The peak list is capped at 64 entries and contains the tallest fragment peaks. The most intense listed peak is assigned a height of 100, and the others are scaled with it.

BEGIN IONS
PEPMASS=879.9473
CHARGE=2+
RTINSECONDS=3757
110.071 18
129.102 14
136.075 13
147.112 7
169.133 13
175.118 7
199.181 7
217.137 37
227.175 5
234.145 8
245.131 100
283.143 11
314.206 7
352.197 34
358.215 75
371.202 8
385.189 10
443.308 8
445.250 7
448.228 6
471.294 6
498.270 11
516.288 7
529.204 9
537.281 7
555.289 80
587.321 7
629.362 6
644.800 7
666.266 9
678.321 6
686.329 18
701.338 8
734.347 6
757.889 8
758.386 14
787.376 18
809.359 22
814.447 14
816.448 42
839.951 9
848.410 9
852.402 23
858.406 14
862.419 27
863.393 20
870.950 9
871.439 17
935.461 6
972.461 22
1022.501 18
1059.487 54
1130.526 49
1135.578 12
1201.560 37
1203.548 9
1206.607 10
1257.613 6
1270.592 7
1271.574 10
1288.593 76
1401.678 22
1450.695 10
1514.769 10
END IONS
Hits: {"LMLLSAASNATMPSHSK": "99%"}
Molecular formula: C74H127N21O24S2
Calculated mass: 1757.8804 Da
Precursor error: -0.2 ppm
Bonds covered: 14 of 16
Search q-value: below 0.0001
Fragment annotation: y_1 = 147.112, y_2 = 234.145, y_3 = 371.202, y_5 = 555.289, y_6 = 686.329, y_7 = 787.376, y_8 = 858.406, y_9 = 972.461, y_10 = 1059.487, y_11 = 1130.526, y_12 = 1201.560, y_13 = 1288.593, y_13++ = 644.800, y_14 = 1401.678, y_14++ = 701.338, y_15 = 1514.769, y_15++ = 757.889, b_2 = 245.131, b_3 = 358.215, b_4 = 471.294, b_6 = 629.362, y_1-H2O = 129.102, y_5-H2O = 537.281, y_13-H2O = 1270.592, y_13-NH3 = 1271.574, a_2 = 217.137, a_4 = 443.308, prec-H2O++ = 870.950, prec-NH3++ = 871.439, internal LL-CO = 199.181, internal LL = 227.175, internal LLS = 314.206, internal MLLS = 445.250, imm. H = 110.071, y_15++ iso1 = 758.386

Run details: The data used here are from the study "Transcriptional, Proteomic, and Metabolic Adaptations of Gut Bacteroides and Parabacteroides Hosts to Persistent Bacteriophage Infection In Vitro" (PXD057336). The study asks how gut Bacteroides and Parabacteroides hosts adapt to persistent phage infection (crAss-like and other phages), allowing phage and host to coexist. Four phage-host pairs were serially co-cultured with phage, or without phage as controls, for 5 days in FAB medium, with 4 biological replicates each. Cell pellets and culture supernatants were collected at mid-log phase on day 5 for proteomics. The digest was prepared with trypsin. Acquisition: HCD on Orbitrap Exploris 480.